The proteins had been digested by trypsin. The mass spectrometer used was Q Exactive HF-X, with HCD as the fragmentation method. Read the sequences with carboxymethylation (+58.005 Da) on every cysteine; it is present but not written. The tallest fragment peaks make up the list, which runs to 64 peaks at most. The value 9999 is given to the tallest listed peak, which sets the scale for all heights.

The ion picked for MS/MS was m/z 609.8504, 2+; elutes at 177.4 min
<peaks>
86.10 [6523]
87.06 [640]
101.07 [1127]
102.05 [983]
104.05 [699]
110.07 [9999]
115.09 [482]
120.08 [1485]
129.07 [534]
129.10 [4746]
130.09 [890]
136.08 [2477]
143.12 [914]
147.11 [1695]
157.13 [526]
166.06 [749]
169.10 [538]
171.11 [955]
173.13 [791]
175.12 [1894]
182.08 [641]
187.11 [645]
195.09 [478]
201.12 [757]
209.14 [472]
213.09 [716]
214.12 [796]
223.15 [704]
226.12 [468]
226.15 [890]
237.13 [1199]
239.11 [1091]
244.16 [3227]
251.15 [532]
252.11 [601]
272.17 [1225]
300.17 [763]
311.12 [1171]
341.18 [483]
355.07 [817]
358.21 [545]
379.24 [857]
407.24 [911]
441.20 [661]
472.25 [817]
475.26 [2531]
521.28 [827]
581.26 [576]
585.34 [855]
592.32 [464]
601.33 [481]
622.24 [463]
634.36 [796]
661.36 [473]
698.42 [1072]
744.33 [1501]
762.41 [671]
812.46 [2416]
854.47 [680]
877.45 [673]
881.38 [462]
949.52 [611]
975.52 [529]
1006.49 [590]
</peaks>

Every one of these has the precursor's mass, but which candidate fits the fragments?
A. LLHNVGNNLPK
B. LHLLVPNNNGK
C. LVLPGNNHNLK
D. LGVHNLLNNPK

LGVHNLLNNPK, listed as D.

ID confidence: near certain, 99%
Fragment annotation: 110.07 = immonium H, 86.10 = immonium L/I, 129.10 = y1-H2O, 244.16 = y2, 475.26 = y8(2+), 812.46 = y7, 147.11 = y1, 237.13 = int(VH), 698.42 = y6, 171.11 = b2, 143.12 = a2, 407.24 = b4, 226.15 = y2-H2O, 130.09 = y1-NH3, 379.24 = a4, 585.34 = y5, 521.28 = b5, 472.25 = y4, 634.36 = b6, 87.06 = immonium N, 949.52 = y8, 252.11 = int(HN), 358.21 = y3, 975.52 = b9, 341.18 = y3-NH3, 601.33 = prec-NH3(2+), 209.14 = int(VH-CO)